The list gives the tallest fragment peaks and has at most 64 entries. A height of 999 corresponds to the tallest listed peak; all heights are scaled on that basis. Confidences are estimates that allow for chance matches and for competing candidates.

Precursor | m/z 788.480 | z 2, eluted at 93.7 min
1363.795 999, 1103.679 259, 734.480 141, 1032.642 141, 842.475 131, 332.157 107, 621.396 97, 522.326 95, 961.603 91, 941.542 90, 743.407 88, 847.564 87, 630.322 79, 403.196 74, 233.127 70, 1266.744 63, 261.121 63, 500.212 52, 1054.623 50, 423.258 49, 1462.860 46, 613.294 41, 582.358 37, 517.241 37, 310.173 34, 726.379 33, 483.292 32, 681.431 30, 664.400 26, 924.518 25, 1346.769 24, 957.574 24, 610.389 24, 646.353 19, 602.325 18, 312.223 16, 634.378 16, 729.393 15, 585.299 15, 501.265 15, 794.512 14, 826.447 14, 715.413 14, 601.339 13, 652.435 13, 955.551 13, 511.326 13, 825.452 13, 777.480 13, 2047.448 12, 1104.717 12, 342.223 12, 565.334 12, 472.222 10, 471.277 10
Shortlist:
* IVPYAANLLVVLYK | firm
Calculated mass: 1574.9436 Da | Share of listed intensity explained: 78% | Neutral mass: 1574.945 Da | Order not fixed by the main ion series: Y13-K14
Ions assigned: 1363.795 y12, 1103.679 y10, 734.480 y6, 1032.642 y9, 842.475 b8, 332.157 int(PYA), 621.396 y5, 522.326 y4, 961.603 y8, 847.564 y7, 630.322 int(PYAANL), 403.196 int(PYAA), 233.127 int(PY-28), 1266.744 y11, 261.121 int(PY), 1054.623 b10, 423.258 y3, 1462.860 y13, 517.241 int(PYAAN), 310.173 y2, 1346.769 y12-17, 729.393 b7, 955.551 b9, 825.452 b8-17

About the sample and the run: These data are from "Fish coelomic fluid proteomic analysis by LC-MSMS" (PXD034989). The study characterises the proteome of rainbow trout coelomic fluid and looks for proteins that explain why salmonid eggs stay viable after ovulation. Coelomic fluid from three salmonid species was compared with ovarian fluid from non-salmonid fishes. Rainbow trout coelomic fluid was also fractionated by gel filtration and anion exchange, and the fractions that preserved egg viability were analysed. Cleavage enzyme: trypsin. Run on timsTOF Pro.